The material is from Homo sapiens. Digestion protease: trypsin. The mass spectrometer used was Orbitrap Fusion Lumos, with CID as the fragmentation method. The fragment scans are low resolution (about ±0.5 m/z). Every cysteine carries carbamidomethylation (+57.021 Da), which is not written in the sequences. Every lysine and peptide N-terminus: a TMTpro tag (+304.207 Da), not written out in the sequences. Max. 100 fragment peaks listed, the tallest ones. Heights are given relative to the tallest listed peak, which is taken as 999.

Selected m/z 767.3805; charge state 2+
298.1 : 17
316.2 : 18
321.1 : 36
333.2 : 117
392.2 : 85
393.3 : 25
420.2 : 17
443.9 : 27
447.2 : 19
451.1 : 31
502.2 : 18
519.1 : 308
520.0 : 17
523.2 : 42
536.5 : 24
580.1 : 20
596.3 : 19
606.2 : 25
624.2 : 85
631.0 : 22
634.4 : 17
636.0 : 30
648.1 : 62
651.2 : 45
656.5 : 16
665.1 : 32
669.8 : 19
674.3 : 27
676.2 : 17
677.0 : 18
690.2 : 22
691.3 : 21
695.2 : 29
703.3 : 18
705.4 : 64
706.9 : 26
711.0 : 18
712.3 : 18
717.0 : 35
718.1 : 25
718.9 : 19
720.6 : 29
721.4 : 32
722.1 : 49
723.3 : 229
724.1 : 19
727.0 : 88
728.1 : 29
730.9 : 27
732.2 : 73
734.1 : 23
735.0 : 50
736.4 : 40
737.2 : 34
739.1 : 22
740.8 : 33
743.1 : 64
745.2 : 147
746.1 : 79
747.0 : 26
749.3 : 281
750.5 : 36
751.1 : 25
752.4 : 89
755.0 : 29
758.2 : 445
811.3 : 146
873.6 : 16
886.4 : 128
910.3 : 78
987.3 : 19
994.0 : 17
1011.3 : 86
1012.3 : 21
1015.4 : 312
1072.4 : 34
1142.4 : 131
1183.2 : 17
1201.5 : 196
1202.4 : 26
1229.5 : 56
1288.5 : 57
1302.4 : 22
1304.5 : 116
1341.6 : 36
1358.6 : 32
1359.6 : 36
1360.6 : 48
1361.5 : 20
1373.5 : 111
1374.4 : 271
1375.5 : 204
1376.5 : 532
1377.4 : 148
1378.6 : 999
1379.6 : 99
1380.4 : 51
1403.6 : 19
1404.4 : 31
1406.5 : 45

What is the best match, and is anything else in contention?
SMTVYEGESAR (prob. 99%)

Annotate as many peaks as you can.
758.2 (prec-18^2), 1015.4 (b6), 519.1 (y5), 723.3 (b4), 1201.5 (b8), 811.3 (y7), 1142.4 (y10), 886.4 (b5), 333.2 (y3), 1011.3 (y9), 392.2 (b1), 624.2 (b3), 910.3 (y8), 705.4 (b4-18), 648.1 (y6), 1288.5 (b9), 523.2 (b2), 1341.6 (b10-18), 1359.6 (b10), 1072.4 (b7), 1202.4 (b8 13C), 393.3 (b1 13C), 606.2 (b3-18), 1012.3 (y9 13C), 596.3 (a3), 724.1 (b4 13C), 520.0 (y5 13C)

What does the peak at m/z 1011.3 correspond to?
At m/z 1011.3 the ion is y9, which denotes the last 9 residues (TVYEGESAR), charge 1+.